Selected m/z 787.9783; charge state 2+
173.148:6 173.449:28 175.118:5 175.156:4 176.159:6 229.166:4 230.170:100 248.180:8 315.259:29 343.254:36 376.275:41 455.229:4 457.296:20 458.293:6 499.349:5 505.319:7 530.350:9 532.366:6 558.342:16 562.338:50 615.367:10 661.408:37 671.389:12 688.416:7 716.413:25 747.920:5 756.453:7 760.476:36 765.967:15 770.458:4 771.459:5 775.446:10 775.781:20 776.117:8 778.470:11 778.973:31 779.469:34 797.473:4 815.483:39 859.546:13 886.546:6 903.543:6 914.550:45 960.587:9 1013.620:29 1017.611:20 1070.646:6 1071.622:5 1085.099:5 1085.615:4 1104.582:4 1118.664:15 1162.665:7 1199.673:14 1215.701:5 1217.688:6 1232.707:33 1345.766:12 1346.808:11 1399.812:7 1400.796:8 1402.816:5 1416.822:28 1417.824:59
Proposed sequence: [TMT6plex]-INTGTVVVGEK[TMT6plex] (prob. 99%)
Mods: a TMT 6/10/11-plex tag on the N-terminus and a TMT 6/10/11-plex tag on K11
Theoretical neutral mass: 1573.9445 Da
Precursor mass error: -1.6 ppm
Backbone bonds with an ion: 10 of 10
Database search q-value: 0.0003
Precursor neutral mass: 1573.942 Da
Labelled peaks: {"230.17": "intact tag", "562.34": "y3", "914.55": "b7", "376.28": "y1", "815.48": "b6", "661.41": "y4", "343.25": "b1", "760.48": "y5", "779.47": "prec-NH3++", "1232.71": "y10", "778.97": "prec-H2O++", "1013.62": "b8", "315.26": "a1", "716.41": "b5", "457.30": "b2", "1017.61": "y8", "558.34": "b3", "1118.66": "y9", "1199.67": "b10", "859.55": "y6", "615.37": "b4", "530.35": "a3", "960.59": "y7", "505.32": "y2", "688.42": "a5", "1070.65": "b9", "797.47": "b6-H2O"}

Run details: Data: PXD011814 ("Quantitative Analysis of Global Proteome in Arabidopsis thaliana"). The analysed material came from Arabidopsis thaliana. Sample conditions: material: seedling. Proteolytic enzyme: trypsin. Mass spectrometer Q Exactive, fragmentation HCD.